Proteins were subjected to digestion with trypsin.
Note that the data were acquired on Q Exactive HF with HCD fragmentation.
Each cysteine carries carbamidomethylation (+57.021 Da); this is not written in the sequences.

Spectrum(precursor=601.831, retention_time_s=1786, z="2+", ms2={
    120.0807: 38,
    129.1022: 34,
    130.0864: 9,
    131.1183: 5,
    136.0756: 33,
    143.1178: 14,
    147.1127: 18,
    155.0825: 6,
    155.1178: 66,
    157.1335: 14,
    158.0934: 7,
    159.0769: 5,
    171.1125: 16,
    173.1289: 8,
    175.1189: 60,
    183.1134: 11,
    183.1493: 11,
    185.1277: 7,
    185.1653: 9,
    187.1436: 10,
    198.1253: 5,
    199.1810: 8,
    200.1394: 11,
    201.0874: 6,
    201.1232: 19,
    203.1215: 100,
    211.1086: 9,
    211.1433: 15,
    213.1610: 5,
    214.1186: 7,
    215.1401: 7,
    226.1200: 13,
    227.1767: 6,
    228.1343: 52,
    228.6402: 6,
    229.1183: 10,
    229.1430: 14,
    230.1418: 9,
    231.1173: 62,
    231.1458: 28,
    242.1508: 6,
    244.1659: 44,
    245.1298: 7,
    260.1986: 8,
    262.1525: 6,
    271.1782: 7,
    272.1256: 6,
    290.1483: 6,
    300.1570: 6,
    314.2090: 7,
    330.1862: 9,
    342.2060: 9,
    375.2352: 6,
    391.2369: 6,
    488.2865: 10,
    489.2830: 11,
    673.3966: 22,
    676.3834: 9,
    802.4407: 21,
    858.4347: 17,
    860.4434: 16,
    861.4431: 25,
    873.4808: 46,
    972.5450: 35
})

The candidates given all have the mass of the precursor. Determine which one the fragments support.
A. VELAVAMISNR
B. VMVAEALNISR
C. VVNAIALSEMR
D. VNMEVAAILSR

B
Count of matched b and y ions: 4 for A, 10 for B, 1 for C and 4 for D.

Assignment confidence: 99%
Assigned peaks: y1+ (175.1189); y2+ (262.1525); y3+ (375.2352); y4+ (489.2830); y6+ (673.3966); y7+ (802.4407); y8+ (873.4808); y9+ (972.5450); b2+ (231.1173); b3+ (330.1862); y1-NH3+ (158.0934); a2+ (203.1215); internal AEA (272.1256); internal VAE (300.1570)